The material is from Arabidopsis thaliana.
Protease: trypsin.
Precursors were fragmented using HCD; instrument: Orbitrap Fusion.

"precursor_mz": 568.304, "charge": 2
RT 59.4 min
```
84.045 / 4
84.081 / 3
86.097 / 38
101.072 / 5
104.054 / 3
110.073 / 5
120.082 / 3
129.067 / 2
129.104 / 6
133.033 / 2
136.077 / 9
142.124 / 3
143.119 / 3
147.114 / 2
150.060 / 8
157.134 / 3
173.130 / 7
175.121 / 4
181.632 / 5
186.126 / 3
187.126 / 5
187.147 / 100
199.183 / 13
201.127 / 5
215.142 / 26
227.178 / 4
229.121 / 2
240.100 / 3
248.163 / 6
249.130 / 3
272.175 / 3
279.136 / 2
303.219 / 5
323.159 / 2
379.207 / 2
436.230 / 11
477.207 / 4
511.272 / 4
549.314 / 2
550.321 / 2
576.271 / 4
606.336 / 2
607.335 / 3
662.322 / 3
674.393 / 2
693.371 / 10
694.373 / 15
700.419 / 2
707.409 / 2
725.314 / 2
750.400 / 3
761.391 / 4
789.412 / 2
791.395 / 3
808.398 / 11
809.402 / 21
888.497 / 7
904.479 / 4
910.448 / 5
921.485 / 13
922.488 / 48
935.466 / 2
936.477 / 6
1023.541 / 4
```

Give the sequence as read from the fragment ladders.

The neutral mass of the precursor (m/z 568.304, 2+) is 1134.593 Da.

y ions: C-terminus first, starting mass water plus a proton (19.018):
y1 147.114: +128.096 = K
y2 248.163: +101.049 = T
y3 379.207: +131.044 = M
y4 436.230: +57.023 = G
y5 549.314: +113.084 = L/I
y6 606.336: +57.022 = G
y7 693.371: +87.035 = S
y8 808.398: +115.027 = D
y9 921.485: +113.087 = L/I
From: last y ion; to: whole peptide (MH+); difference: 214.12 = possibly L/I + T

Together the steps give <214.12>LDSGLGMTK, with each open stretch written as its mass. Any L could be I.

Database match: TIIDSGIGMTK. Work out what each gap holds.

214.12: TI, 214.132 by calculation
Total: 1134.595 Da calculated, 1134.593 Da from the precursor.

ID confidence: confident, 99%
Annotation: 147.114 (y1), 248.163 (y2), 379.207 (y3), 436.230 (y4), 549.314 (y5), 606.336 (y6), 693.371 (y7), 808.398 (y8), 921.485 (y9), 215.142 (b2), 129.104 (y1-H2O), 187.147 (a2), 199.183 (internal-II-CO), 201.127 (internal-ID-CO), 227.178 (internal-II), 229.121 (internal-ID), 84.081 (imm K-NH3), 86.097 (imm L/I), 104.054 (imm M)